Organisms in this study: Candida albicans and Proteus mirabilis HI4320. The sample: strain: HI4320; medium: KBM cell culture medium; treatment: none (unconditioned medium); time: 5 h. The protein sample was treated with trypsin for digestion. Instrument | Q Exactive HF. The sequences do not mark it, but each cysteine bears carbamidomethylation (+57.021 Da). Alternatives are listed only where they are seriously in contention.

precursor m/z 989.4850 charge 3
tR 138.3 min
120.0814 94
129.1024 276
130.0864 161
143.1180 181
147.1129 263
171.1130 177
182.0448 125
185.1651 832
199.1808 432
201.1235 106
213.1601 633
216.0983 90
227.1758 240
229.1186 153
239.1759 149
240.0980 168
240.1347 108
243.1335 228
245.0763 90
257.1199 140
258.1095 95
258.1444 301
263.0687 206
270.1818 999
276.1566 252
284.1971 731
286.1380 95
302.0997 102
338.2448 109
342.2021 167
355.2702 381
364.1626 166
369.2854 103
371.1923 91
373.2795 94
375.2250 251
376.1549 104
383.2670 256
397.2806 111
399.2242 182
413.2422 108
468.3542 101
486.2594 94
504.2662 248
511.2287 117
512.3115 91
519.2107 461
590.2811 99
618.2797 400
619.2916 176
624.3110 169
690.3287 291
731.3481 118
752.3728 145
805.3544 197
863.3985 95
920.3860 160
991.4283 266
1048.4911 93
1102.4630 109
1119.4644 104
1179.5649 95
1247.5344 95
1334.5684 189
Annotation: 147.1129 (y1), 276.1566 (y2), 375.2250 (y3), 504.2662 (y4), 619.2916 (y5), 690.3287 (y6), 805.3544 (y7), 920.3860 (y8), 991.4283 (y9), 1119.4644 (y10), 1247.5344 (y12), 1334.5684 (y13), 213.1601 (b2), 270.1818 (b3), 383.2670 (b4), 129.1024 (y1-H2O), 130.0864 (y1-NH3), 258.1444 (y2-H2O), 486.2594 (y4-H2O), 1102.4630 (y10-NH3), 185.1651 (a2), 355.2702 (a4), 143.1180 (internal LG-CO), 171.1130 (internal LG), 199.1808 (internal LL-CO), 201.1235 (internal EV-CO), 216.0983 (internal QS), 227.1758 (internal LL), 229.1186 (internal EV), 240.0980 (internal EQ-H2O), 243.1335 (internal LE), 245.0763 (internal DE), 258.1095 (internal EQ), 284.1971 (internal LGL), 302.0997 (internal ADD), 364.1626 (internal PEH), 371.1923 (internal LEQ), 397.2806 (internal LGLL), 413.2422 (internal GLLE), 511.2287 (internal PEHF), 624.3110 (internal PEHFL), 752.3728 (internal PEHFLQ), 120.0814 (immonium F)
Peptide call: VLGLLEQQPEHFLQSGAQADDADEVEK (secure)
Chemical formula: C128H200N34O47; Monoisotopic mass: 2965.4305 Da; Precursor error: +0.9 ppm; Backbone bonds with an ion: 15 of 26; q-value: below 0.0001; Protein: Cysteine--tRNA ligase (cysS, B4F1M6); Taxon: Proteus mirabilis; Stretches of unproven order: V1-L2, L5-Q14, G16-A17